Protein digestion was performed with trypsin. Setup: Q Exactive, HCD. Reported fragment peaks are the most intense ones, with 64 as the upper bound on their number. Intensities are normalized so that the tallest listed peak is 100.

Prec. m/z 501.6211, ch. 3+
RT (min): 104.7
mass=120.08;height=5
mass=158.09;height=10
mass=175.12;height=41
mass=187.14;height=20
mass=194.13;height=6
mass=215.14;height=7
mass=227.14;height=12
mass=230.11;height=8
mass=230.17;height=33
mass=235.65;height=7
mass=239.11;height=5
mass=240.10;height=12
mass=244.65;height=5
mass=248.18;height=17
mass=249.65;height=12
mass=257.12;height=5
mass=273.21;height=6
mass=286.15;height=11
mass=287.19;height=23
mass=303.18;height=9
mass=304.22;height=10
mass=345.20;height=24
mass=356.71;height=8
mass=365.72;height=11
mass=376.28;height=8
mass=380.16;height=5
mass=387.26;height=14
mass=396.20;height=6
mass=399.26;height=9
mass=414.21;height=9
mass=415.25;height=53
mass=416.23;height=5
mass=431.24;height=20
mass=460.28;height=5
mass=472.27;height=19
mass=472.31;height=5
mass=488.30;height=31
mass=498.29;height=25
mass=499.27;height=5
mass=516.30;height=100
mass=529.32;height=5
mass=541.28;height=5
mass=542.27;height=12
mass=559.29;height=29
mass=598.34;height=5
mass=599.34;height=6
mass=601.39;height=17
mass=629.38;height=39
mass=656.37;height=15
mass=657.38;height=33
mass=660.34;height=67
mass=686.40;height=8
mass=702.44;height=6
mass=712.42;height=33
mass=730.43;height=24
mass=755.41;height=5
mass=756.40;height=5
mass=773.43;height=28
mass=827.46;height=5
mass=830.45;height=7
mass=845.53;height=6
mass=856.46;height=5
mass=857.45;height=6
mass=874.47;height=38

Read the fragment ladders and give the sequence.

Neutral precursor mass: 1501.841 Da, from m/z 501.6211 at charge 3+.

The y ladder begins at 19.018 (water plus a proton) and is read from the C-terminus:
y1 175.12: +156.10 = R
y2 303.18: +128.06 = Q
y3 431.24: +128.06 = Q
y4 559.29: +128.05 = Q
y5 660.34: +101.05 = T
y6 773.43: +113.09 = L/I
y7 874.47: +101.04 = T
The whole peptide (MH+) lies 628.38 above the last y ion, matching an unassigned stretch

b-ion series, N-terminus onward, starting at 1.007 (a proton):
b1 287.19: +286.18 = G with the terminal +229.16
b2 415.25: +128.06 = Q
b3 516.30: +101.05 = T
b4 629.38: +113.08 = L/I
b5 730.43: +101.05 = T

The spectrum matches (+229.16)-GQTLTLTQQQR, whose calculated mass is 1501.842 Da. The ladders do not distinguish L from I.

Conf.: 0.99
Peak labels: 516.30 [b3]; 660.34 [y5]; 415.25 [b2]; 175.12 [y1]; 629.38 [b4]; 874.47 [y7]; 712.42 [b5-H2O]; 230.17 [cleaved tag]; 488.30 [a3]; 559.29 [y4]; 773.43 [y6]; 498.29 [b3-H2O]; 730.43 [b5]; 287.19 [b1]; 431.24 [y3]; 187.14 [internal-TL-CO]; 601.39 [a4]; 387.26 [a2]; 542.27 [y4-NH3]; 286.15 [y2-NH3]; 158.09 [y1-NH3]; 414.21 [y3-NH3]; 303.18 [y2]; 230.11 [internal-QT]; 215.14 [internal-TL]; 702.44 [a5]; 857.45 [y7-NH3]; 856.46 [y7-H2O]; 499.27 [b3-NH3]; 755.41 [y6-H2O]; 257.12 [internal-QQ]; 541.28 [y4-H2O]; 756.40 [y6-NH3]